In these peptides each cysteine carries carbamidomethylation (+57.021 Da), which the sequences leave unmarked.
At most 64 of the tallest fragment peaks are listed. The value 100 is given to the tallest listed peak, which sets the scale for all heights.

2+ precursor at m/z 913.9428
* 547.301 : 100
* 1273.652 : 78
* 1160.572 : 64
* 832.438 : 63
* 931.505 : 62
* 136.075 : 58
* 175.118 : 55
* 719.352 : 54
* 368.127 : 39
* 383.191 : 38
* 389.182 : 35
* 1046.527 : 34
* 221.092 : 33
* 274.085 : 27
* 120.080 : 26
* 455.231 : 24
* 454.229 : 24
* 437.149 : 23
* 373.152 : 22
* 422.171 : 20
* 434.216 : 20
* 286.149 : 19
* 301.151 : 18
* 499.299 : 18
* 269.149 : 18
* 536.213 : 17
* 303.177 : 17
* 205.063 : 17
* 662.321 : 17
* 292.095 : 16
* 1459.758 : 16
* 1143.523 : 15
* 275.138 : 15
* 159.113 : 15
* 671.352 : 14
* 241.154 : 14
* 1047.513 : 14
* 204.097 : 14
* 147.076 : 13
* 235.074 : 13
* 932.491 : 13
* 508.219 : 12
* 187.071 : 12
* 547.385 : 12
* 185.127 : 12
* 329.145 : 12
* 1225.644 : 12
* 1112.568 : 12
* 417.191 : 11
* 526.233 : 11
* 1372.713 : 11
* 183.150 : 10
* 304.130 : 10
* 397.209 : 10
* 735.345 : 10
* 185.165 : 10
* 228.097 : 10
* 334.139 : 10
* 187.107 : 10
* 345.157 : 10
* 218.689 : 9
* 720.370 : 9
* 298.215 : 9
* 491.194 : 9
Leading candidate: YGM(ox)SVLNDVLGDLMQR
Confidence: 0.99
Mods: oxidation on M3
Calculated mass: 1825.8703 Da
Error: +0.4 ppm
Matched intensity: 63%
Bonds covered: 14 of 15
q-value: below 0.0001
Residues the ladder does not order: Y1-G2
Assignments: immonium Y = 136.075; int. SV-CO = 159.113; y1 = 175.118; int. SV = 187.107; int. GM(ox) = 205.063; b2 = 221.092; int. M(ox)S = 235.074; int. GM(ox)S-H2O = 274.085; y2-NH3 = 286.149; int. GM(ox)S = 292.095; y2 = 303.177; b3-CH4SO = 304.130; int. NDV = 329.145; b3 = 368.127; y3-NH3 = 417.191; y3 = 434.216; b4-H2O = 437.149; b5-H2O = 536.213; y4 = 547.301; y5 = 662.321; y6 = 719.352; y7 = 832.438; y8 = 931.505; y9 = 1046.527; y10 = 1160.572; y11 = 1273.652; y12 = 1372.713; y13 = 1459.758

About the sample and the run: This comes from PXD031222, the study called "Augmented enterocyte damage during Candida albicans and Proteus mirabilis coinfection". Organisms in this study: Candida albicans and Proteus mirabilis HI4320. Experimental condition: strain: HI4320; medium: KBM cell culture medium; treatment: none (unconditioned medium); time: 5 h. Cleavage enzyme: trypsin. Instrument for these spectra: Q Exactive HF.